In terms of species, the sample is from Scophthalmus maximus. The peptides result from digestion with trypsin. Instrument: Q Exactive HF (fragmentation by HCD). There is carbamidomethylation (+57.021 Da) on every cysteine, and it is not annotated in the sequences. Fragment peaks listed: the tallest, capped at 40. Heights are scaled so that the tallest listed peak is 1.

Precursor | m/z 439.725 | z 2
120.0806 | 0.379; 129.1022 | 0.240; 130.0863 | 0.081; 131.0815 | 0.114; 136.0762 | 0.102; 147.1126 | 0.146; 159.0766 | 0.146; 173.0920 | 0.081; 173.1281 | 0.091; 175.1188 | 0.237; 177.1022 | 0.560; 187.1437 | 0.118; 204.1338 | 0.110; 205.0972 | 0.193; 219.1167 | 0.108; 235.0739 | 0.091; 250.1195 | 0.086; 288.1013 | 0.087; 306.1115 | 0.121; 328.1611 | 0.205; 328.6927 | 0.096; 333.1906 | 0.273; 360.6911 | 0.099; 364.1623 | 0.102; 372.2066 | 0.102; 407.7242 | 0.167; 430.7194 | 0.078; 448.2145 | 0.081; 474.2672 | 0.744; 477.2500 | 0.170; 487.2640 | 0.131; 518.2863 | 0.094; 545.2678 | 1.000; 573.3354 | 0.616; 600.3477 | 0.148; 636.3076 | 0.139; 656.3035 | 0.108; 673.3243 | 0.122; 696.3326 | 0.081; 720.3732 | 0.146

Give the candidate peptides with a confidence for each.
ASM[+15.9949]VGLER
Assignment confidence: high, 98%

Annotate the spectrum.
131.0815 a2+; 159.0766 b2+; 175.1188 y1+; 288.1013 b3-H2O+; 306.1115 b3+; 328.6927 y6-CH4SO++; 360.6911 y6++; 407.7242 precursor-CH4SO++; 430.7194 precursor-H2O++; 474.2672 y4+; 573.3354 y5+; 720.3732 y6+

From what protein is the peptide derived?
Peroxisomal bifunctional enzyme (SMAX5B_018545, A0A2U9C8T0), residues 663 to 670 (not unique: other genes encoding it, 2).